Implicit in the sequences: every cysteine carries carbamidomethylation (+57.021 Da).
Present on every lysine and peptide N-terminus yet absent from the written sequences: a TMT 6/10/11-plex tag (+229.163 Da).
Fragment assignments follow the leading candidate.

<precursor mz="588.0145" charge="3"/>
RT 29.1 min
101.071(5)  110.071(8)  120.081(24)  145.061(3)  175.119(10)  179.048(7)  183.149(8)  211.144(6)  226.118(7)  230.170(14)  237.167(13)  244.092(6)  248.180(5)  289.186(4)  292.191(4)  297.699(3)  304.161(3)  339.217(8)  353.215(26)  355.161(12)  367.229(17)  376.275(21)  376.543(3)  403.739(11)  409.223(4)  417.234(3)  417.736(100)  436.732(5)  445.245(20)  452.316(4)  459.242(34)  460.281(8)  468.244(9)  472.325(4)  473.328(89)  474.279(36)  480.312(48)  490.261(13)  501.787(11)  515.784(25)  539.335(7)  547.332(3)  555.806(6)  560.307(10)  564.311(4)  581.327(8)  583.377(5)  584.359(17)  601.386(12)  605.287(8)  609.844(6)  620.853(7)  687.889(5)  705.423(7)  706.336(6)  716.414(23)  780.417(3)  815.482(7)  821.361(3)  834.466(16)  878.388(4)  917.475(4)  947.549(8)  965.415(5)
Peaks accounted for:
101.071 → imm. Q
110.071 → imm. H
183.149 → int. LP-CO
211.144 → int. LP
226.118 → int. PQ
230.170 → cleaved tag
237.167 → y2^2
244.092 → int. DQ
289.186 → b3^2
353.215 → b4^2
355.161 → int. PQE
367.229 → b1
376.275 → y1
409.223 → b5-NH3^2
417.736 → b5^2
452.316 → a2
468.244 → int. LPQE
473.328 → y2
474.279 → b6^2
480.312 → b2
581.327 → b8^2
583.377 → y3-H2O
584.359 → y3-NH3
601.386 → y3
705.423 → b4
716.414 → y4
815.482 → y5
834.466 → b5
947.549 → b6
Matches: {"HLPQELVDQPK": "99%"}
Modifications: only the fixed ones
Chemical formula: C74[13C]8H134N18[15N]2O22
Calculated mass: 1761.0191 Da
Explained intensity: 65%
Protein match: asparagine synthase (glutamine-hydrolyzing) (asnB, A0ABX6NIH2)
Stretches of unproven order: none
Likely also present: VAHENHIPLFSGDTDSVER [z=4] - y1 175.119, y2 304.161, y4 490.261, y5 605.287, y6 706.336, b5 780.417, y7 821.361, y8 878.388, b6 917.475, y9 965.415

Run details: The sample was taken from Oceanidesulfovibrio marinus. The sample: run type: fraction series; strain: CS1; material: cells. Digestion of the proteins employed trypsin. Note that the data were acquired on Q Exactive Plus with HCD fragmentation.